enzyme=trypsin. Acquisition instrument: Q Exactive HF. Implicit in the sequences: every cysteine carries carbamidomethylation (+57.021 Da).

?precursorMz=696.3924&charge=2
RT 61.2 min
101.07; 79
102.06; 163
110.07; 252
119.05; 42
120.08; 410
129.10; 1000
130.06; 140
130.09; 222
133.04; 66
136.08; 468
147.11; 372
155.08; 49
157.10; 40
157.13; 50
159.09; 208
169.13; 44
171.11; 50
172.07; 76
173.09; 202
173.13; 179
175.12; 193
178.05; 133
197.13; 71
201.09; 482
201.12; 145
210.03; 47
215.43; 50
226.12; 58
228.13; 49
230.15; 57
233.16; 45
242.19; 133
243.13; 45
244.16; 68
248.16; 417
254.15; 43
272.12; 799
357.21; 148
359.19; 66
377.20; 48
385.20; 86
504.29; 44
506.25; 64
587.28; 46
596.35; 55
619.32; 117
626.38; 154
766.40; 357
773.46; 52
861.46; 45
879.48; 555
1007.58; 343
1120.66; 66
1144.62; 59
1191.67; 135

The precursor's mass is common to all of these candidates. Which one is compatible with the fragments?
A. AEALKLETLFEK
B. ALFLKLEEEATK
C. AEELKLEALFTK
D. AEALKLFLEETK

D - AEALKLFLEETK. In terms of matched b and y ions, the counts are 11 for A, 3 for B, 5 for C and 17 for D.

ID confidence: secure, 99%
Identified fragments: 102.06 imm E | 120.08 imm F | 129.10 y1-H2O+ | 130.09 y1-NH3+ | 147.11 y1+ | 173.09 a2+ | 201.09 b2+ | 230.15 y2-H2O+ | 242.19 internal LK | 243.13 internal LE | 248.16 y2+ | 272.12 b3+ | 357.21 a4+ | 359.19 y3-H2O+ | 377.20 y3+ | 385.20 b4+ | 504.29 y8++ | 506.25 y4+ | 596.35 y10++ | 619.32 y5+ | 626.38 b6+ | 766.40 y6+ | 773.46 b7+ | 861.46 y7-H2O+ | 879.48 y7+ | 1007.58 y8+ | 1120.66 y9+ | 1144.62 b10+